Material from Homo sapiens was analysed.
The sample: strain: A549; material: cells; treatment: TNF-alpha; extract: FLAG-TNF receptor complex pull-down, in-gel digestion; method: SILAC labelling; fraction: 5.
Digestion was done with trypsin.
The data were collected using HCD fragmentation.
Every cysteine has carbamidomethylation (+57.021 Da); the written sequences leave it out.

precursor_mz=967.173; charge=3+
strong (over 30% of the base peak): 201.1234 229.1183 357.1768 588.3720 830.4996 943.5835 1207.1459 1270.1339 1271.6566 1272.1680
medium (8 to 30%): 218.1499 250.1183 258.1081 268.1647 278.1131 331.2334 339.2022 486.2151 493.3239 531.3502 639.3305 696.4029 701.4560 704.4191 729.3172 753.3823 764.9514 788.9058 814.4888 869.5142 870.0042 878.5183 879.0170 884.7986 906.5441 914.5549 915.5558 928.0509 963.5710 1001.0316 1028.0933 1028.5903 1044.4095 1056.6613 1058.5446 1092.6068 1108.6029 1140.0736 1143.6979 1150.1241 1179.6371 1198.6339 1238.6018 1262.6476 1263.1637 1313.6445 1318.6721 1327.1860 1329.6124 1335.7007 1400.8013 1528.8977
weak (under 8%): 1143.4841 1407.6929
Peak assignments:
218.1499 → y2
331.2334 → y3
531.3502 → y5
588.3720 → y6
701.4560 → y7
830.4996 → y8
943.5835 → y9
1056.6613 → y10
1143.6979 → y11
1400.8013 → y13
1528.8977 → y14
764.9514 → y14^2+
814.4888 → y15^2+
878.5183 → y16^2+
928.0509 → y17^2+
963.5710 → y18^2+
1028.0933 → y19^2+
1092.6068 → y20^2+
1150.1241 → y21^2+
1207.1459 → y22^2+
1271.6566 → y23^2+
1335.7007 → y24^2+
229.1183 → b2
357.1768 → b3
486.2151 → b4
1044.4095 → b9
1143.4841 → b10
869.5142 → y16-18^2+
870.0042 → y16-17^2+
1198.6339 → y22-17^2+
1263.1637 → y23-17^2+
1327.1860 → y24-17^2+
201.1234 → a2
258.1081 → int QE
879.0170 → y16^2+ iso1
1028.5903 → y19^2+ iso1
1272.1680 → y23^2+ iso1
Candidate sequences: {"DIQENDEEAVQVKEQSILELGSLLAK selected as M+1": 0.90}
PTMs: none
Monoisotopic mass: 2897.4870 Da
Backbone bonds with an ion: 21 of 25
Protein match: 26S proteasome non-ATPase regulatory subunit 11 (PSMD11, O00231)
Protein positions: 34-59
Organism: Homo sapiens
Observed mass: 2898.497 Da (M+1 peak)
Order taken from the database: D1-I2, E14-Q15, S22-L23, A25-K26